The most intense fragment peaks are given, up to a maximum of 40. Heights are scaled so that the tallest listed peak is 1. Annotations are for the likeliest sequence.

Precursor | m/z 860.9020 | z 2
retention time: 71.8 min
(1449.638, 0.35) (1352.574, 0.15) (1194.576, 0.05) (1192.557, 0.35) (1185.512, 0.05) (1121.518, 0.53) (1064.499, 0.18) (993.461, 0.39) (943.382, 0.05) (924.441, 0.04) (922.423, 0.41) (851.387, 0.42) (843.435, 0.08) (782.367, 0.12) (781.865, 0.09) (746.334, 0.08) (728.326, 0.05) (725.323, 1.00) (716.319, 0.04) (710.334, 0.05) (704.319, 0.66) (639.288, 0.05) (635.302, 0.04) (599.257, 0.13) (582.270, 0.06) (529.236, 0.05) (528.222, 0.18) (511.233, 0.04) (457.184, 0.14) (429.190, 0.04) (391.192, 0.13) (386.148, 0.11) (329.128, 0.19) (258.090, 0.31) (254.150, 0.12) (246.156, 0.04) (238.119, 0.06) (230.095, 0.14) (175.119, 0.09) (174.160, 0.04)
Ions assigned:
725.323 → y14++
704.319 → y6
1121.518 → y11
851.387 → y7
922.423 → y8
993.461 → y9
1449.638 → y14
1192.557 → y12
258.090 → internal PC[Carbamidomethyl]
329.128 → internal PC[Carbamidomethyl]A
1064.499 → y10
528.222 → internal PC[Carbamidomethyl]AGAA
1352.574 → y13
230.095 → internal PC[Carbamidomethyl]-CO
457.184 → internal PC[Carbamidomethyl]AGA
391.192 → y3
254.150 → b3-H2O
782.367 → y15++ 13C
386.148 → internal PC[Carbamidomethyl]AG
175.119 → y1
781.865 → y15++
582.270 → b6-H2O
639.288 → b7-H2O
710.334 → b8-H2O
511.233 → b5-H2O
716.319 → y14-H2O++
Call: ASLPC[Carbamidomethyl]AGAAAFPTDSER
How sure: 0.99
Molecular formula: C72H113N21O26S
Calculated monoisotopic mass: 1719.7886 Da
Bonds covered: 12 of 16
Neutral mass: 1719.789 Da

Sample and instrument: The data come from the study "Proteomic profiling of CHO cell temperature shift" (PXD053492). Sample species: Cricetulus griseus. Recorded for this sample: strain: CHO-K1 (monoclonal antibody producing); material: cells; medium: SFM-II; treatment: 37 °C (no shift). Enzymatic digestion was performed using trypsin. Spectra from Orbitrap Eclipse, fragmentation method HCD.